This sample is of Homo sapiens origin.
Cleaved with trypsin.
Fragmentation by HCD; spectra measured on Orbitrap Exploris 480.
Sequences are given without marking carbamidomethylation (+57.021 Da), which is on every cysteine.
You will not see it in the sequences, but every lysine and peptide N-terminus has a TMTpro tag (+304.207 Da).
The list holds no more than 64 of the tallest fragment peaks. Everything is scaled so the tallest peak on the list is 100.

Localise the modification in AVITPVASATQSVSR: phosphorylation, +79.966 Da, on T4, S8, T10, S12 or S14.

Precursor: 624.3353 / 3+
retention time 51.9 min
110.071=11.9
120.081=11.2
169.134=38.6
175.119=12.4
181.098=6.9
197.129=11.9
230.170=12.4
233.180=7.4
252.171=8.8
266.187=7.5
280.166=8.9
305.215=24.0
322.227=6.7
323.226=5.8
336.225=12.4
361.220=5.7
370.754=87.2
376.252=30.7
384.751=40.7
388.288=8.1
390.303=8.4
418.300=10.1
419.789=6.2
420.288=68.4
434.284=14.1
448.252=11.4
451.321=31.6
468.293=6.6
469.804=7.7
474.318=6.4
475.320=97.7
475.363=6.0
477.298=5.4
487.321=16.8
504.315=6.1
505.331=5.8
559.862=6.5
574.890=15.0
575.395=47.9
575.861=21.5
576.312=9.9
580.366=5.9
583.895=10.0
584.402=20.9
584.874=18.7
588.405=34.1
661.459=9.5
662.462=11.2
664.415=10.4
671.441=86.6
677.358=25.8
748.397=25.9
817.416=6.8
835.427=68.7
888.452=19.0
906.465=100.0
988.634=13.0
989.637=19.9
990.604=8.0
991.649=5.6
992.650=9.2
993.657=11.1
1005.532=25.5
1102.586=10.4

The residue carrying it is T4: AVIT(+79.97)PVASATQSVSR. The modification must be on T4, not on S8, to fit y8+ at 835.427, y9+ at 906.465 and y10+ at 1005.532. For y7+ at 748.397, y8+ at 835.427 and y9+ at 906.465, T4 gives a match and placement on T10 gives none. The assignment to T4 agrees with y7+ at 748.397, y8+ at 835.427 and y9+ at 906.465, while the assignment to S12 does not.

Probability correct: 99%
Fragment annotation:
175.12  y1+
361.22  y3+
448.25  y4+
576.31  y5+
677.36  y6+
748.40  y7+
835.43  y8+
906.47  y9+
1005.53  y10+
1102.59  y11+
376.25  b1+
475.32  b2+
588.41  b3+
817.42  y8-H2O+
888.45  y9-H2O+
671.44  b4-H3PO4+
169.13  int. PV-CO
197.13  int. PV
305.22  tag ion